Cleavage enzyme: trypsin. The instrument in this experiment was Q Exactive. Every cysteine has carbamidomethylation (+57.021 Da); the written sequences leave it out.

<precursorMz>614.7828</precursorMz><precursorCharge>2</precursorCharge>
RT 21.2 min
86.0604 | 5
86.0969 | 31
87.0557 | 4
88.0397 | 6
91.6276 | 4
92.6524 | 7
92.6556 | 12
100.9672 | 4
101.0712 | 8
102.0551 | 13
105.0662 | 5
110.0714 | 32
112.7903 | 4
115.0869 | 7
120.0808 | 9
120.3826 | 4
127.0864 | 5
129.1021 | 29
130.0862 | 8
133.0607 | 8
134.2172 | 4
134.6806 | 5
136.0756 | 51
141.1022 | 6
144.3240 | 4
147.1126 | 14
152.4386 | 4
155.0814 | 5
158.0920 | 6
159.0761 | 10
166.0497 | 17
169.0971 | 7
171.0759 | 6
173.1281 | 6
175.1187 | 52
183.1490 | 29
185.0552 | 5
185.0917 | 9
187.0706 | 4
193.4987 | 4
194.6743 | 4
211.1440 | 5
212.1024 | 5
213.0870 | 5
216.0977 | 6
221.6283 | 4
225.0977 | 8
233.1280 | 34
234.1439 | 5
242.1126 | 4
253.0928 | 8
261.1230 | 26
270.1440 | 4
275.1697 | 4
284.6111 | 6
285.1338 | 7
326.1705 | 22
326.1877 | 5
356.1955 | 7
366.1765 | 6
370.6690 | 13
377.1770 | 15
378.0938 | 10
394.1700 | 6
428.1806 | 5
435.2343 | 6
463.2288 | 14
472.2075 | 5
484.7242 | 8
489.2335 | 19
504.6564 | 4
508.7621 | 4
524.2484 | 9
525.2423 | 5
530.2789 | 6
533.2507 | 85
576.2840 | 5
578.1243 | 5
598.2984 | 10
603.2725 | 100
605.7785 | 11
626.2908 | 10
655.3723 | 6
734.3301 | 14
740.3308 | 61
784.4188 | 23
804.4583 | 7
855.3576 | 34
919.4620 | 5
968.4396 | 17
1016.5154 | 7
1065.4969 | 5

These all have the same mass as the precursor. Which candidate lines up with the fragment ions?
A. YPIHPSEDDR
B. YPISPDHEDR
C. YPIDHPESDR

Answer: C
Totals of matched b and y ions: 8 for A, 8 for B and 14 for C.

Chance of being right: 99%
Identified fragments:
86.0969 imm. L/I
88.0397 imm. D
102.0551 imm. E
110.0714 imm. H
136.0756 imm. Y
158.0920 y1-NH3
175.1187 y1
183.1490 PI-CO internal
211.1440 PI internal
225.0977 DH-CO internal
233.1280 a2
253.0928 DH internal
261.1230 b2
326.1705 PID internal
356.1955 b3-H2O
366.1765 IDH internal
370.6690 y6++
377.1770 y3
428.1806 y7++
463.2288 PIDH internal
484.7242 y8++
489.2335 b4
524.2484 y9-H2O++
533.2507 y9++
598.2984 a5
603.2725 y5
605.7785 precursor-H2O++
626.2908 b5
740.3308 y6
855.3576 y7
968.4396 y8
1065.4969 y9